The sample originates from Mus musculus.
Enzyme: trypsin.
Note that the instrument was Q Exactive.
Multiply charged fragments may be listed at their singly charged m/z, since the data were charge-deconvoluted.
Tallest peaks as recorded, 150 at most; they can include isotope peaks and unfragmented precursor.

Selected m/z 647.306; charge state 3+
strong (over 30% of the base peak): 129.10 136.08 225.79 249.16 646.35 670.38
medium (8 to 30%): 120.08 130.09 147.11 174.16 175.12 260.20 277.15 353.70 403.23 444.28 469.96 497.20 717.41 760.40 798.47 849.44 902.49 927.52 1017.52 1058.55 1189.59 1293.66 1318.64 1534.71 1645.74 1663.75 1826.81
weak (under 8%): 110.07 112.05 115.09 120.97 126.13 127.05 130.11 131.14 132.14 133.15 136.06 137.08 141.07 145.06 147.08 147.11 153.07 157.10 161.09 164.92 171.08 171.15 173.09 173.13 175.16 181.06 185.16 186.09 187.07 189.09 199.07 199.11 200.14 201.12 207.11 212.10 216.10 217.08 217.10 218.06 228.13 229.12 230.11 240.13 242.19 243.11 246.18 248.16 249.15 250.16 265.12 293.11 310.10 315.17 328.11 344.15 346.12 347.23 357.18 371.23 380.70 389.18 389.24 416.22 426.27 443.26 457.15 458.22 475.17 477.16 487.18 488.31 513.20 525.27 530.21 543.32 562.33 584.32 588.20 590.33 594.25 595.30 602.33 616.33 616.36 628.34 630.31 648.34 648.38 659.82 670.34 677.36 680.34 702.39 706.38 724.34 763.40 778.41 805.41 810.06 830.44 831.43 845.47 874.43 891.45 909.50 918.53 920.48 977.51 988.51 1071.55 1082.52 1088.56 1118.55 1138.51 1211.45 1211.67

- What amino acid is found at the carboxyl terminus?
  Residue: lysine (K).

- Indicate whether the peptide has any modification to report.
  Negative.

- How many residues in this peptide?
  It has 16 residues.

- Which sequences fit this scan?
  IYESEEMMEKPEPTVK
Assignment confidence: secure

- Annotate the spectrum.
  129.10 = y_1-H2O, 130.09 = y_1-NH3, 130.11 = y_1-H2O iso1, 136.08 = imm(Y), 137.08 = imm(Y) iso1, 147.11 = y_1, 246.18 = y_2, 249.16 = a_2, 250.16 = a_2 iso1, 277.15 = b_2, 328.11 = internal-ESE-H2O, 346.12 = internal-ESE, 347.23 = y_3, 389.18 = internal-MEK, 426.27 = y_4-H2O, 444.28 = y_4, 475.17 = internal-ESEE, 477.16 = internal-SEEM, 595.30 = y_10^2, 659.82 = y_11^2, 670.38 = y_6, 724.34 = y_12^2, 798.47 = y_7, 909.50 = y_8-H2O, 927.52 = y_8, 1058.55 = y_9, 1189.59 = y_10, 1318.64 = y_11, 1534.71 = y_13, 1645.74 = y_14-H2O, 1663.75 = y_14, 1826.81 = y_15